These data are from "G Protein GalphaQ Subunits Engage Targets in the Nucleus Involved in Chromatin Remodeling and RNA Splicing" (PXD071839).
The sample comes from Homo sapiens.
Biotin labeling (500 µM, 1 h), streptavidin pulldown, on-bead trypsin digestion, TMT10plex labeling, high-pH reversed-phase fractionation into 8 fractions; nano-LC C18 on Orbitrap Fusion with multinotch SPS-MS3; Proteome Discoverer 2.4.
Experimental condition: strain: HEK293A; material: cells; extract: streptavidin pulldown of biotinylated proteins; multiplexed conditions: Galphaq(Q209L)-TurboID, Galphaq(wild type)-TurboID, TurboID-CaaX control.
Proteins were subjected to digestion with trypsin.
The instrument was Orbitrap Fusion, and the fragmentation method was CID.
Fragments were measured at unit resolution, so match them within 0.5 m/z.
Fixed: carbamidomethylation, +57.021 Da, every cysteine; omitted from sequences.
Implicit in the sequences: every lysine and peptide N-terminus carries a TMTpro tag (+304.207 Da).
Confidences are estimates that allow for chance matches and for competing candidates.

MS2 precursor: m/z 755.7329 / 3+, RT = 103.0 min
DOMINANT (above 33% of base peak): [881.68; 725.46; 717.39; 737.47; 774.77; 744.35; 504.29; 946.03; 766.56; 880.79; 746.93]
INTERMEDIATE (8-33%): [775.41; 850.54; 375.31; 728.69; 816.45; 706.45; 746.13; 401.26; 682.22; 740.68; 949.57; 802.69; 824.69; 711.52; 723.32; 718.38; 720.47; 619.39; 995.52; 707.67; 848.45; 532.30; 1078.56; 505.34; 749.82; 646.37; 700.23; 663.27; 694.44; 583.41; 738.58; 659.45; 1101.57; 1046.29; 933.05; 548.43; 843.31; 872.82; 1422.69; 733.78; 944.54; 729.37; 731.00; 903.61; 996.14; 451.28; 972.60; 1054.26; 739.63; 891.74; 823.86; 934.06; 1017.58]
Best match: VLEGM[+15.9949]VEENQVNVEVTR (90%)
Mods: oxidation on M5
Theoretical neutral mass: 2264.1643 Da
Precursor mass error: +5.5 ppm
Residues the ladder does not order: V1-E3, G4-M5, E8-N9, N12-V13
What each peak is: 375.31 -> y3, 504.29 -> y4, 505.34 -> y4 M+1, 646.37 -> b3, 717.39 -> y6, 718.38 -> y6 M+1, 725.46 -> b10(2+), 749.82 -> parent-H2O(3+), 774.77 -> b11(2+), 816.45 -> y7, 850.54 -> b5, 881.68 -> b13(2+), 944.54 -> y8, 946.03 -> b14(2+), 949.57 -> b6, 995.52 -> b15(2+), 1046.29 -> b16(2+), 1078.56 -> b7